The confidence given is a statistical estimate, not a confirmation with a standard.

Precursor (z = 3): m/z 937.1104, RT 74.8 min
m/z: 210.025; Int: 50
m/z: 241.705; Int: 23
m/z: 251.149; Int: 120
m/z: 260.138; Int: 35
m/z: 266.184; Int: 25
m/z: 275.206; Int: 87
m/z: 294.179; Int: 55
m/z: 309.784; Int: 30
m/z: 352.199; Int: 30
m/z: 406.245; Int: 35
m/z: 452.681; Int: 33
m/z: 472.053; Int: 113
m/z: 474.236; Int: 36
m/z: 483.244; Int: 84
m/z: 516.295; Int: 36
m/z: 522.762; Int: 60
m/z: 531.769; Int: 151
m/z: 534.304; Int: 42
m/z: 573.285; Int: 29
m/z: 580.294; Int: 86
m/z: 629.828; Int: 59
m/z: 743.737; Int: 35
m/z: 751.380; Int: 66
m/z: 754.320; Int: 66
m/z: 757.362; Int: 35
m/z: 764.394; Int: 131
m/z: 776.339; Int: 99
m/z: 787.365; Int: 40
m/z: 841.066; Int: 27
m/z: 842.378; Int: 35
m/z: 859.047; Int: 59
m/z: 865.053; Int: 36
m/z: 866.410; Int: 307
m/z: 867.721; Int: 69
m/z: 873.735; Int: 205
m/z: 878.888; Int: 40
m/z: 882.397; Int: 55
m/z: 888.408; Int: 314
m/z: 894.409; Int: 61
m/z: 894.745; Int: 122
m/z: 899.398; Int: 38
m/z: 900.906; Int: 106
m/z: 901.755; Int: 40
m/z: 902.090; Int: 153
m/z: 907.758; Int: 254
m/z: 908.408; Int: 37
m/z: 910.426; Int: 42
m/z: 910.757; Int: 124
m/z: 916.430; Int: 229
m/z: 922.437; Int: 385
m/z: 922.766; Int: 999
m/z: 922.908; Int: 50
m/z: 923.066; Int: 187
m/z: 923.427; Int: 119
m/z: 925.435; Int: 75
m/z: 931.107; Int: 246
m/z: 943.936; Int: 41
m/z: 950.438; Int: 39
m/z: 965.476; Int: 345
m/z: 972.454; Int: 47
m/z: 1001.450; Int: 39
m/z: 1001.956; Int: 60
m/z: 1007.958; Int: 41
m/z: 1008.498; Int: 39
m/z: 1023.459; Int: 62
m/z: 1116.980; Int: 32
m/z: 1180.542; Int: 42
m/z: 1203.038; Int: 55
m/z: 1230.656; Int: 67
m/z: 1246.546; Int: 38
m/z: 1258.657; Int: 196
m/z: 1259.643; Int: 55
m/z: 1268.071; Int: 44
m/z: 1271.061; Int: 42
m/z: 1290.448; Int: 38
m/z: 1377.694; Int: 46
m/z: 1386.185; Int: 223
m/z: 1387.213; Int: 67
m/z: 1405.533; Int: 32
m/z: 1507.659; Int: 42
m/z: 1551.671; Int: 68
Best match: LHTAGRDDVPPVPTTATYDTEQMKK plus a calcium ion in place of two protons (+37.947 Da), site not determined 90%
Observed mass: 2808.309 Da
Interpreted peaks: 965.476 = b9; 866.410 = b8; 931.107 = p-H2O+++; 1258.657 = b12; 531.769 = b10++; 764.394 = y6; 251.149 = b2; 776.339 = y13++; 275.206 = y2; 580.294 = b11++; 483.244 = b9++; 1551.671 = y13; 1230.656 = a12; 751.380 = b7; 1023.459 = b19++; 522.762 = b10-H2O++; 629.828 = b12++; 294.179 = internal-VPP; 922.908 = y16++; 972.454 = y17++; 1268.071 = b23++; 534.304 = y4; 1271.061 = y23-H2O++; 474.236 = b9-H2O++; 516.295 = y4-H2O; 406.245 = y3; 352.199 = b3

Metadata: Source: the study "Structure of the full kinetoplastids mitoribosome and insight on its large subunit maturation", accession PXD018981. The study's record names Leishmania tarentolae and Trypanosoma cruzi cruzi. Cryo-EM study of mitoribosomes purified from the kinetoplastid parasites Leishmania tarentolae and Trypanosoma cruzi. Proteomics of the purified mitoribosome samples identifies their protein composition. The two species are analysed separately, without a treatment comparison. The proteins were cleaved with trypsin. Instrument for these spectra: Q Exactive.